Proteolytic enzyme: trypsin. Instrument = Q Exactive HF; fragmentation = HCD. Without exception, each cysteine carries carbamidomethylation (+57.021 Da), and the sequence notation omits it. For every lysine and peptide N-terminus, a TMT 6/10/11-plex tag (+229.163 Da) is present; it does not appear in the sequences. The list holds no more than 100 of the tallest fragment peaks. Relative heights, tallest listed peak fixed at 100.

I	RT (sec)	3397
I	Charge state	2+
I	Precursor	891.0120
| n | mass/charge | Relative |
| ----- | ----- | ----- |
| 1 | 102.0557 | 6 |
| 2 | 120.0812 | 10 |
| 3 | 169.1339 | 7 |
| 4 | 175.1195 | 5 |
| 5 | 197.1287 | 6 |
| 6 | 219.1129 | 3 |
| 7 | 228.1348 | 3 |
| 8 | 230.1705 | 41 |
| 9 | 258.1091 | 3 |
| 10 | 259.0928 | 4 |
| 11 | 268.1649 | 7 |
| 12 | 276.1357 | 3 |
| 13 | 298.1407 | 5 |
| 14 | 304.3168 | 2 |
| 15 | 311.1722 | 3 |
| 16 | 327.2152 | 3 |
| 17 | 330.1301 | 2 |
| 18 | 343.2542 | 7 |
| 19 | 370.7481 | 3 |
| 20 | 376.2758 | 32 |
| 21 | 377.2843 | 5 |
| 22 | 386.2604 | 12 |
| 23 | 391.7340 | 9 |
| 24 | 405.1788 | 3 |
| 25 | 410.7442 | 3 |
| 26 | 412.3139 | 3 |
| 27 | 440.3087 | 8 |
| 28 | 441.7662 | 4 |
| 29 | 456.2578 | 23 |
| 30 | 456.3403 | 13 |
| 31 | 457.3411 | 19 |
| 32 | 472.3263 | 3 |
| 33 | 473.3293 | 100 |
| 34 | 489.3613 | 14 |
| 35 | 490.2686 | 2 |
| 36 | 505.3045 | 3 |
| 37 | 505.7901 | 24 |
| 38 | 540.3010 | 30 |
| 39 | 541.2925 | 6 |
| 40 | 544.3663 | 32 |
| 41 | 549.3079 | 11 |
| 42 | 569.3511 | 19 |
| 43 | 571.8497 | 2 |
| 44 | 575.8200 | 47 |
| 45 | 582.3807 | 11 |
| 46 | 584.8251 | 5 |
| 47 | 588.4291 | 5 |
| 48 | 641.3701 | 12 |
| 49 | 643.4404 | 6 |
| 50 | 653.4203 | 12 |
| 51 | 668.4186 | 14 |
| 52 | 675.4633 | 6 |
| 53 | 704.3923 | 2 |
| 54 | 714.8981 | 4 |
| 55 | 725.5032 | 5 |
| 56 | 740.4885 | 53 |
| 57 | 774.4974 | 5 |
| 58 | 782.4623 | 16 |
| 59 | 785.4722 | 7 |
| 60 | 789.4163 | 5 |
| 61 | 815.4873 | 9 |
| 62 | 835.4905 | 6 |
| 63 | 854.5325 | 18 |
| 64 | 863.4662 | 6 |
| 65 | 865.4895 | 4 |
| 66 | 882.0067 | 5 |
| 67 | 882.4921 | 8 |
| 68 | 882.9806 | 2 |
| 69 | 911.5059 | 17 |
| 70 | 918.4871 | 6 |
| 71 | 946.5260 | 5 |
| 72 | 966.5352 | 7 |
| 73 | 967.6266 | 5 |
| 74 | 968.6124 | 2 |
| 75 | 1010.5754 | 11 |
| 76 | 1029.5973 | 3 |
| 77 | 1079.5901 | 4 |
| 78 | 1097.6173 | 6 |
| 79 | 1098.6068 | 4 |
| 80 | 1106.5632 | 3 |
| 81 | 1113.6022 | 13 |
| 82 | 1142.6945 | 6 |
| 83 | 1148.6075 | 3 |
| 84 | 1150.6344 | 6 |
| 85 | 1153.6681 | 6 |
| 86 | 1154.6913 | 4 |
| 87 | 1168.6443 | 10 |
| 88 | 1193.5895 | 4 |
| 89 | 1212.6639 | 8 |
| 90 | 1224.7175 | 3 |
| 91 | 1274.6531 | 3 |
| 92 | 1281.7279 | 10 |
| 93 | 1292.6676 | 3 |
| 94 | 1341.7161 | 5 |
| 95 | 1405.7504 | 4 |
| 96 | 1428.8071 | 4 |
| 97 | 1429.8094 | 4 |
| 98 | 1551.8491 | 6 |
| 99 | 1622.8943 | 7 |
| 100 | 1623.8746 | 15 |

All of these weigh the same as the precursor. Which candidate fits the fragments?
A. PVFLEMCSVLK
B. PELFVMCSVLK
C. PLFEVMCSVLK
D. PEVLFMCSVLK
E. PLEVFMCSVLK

E

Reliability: secure, 99%
What each peak is: intact tag (230.1705); y1 (376.2758); b3 (569.3511); y2 (489.3613); b4 (668.4186); y7 (1113.6022); Imm-F (120.0812); b5 (815.4873); y8 (1212.6639); b2 (440.3087); precursor-17^2 (882.4921); y6 (966.5352); y5 (835.4905); Imm-E (102.0557); y4 (675.4633); precursor-18^2 (882.0067); y3 (588.4291); b6 (946.5260); y9 (1341.7161); b10 (1405.7504); b8 (1193.5895); b9 (1292.6676); b7 (1106.5632); b9-18 (1274.6531); a2 (412.3139)